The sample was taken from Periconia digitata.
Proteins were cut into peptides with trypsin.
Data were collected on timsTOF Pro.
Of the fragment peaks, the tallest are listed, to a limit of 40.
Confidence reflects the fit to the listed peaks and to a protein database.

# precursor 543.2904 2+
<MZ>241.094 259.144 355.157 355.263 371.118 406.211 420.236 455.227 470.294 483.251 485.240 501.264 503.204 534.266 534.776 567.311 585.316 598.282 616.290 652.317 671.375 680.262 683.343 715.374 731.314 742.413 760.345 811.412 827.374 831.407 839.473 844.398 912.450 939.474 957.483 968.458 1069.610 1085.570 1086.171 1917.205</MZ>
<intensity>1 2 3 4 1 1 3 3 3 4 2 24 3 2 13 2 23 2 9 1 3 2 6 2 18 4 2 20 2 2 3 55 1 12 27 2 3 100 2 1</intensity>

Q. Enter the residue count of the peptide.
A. 9 residues in total.

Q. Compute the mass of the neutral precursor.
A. 1084.566 Da, obtained as 2 × (m/z − 1.00728).

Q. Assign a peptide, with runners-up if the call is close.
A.
1. KLLDDPEQK - almost certain

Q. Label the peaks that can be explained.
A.
internal-PEQ	355.157
b7^2+	406.211
b4	470.294
y4-H2O	483.251
y4	501.264
precursor-NH3^2+	534.776
b5-H2O	567.311
b5	585.316
y5-H2O	598.282
y5	616.290
y6	731.314
b7	811.412
y7-NH3	827.374
y7	844.398
b8	939.474
y8	957.483
precursor	1085.570

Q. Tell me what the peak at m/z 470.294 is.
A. The signal at m/z 470.294 corresponds to b4, namely the first 4 residues (KLLD), charge 1+.

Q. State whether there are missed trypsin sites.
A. 1 left uncut: after K1.

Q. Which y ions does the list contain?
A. y4, y5, y6, y7 and y8.

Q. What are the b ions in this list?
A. b4, b5, b7 and b8.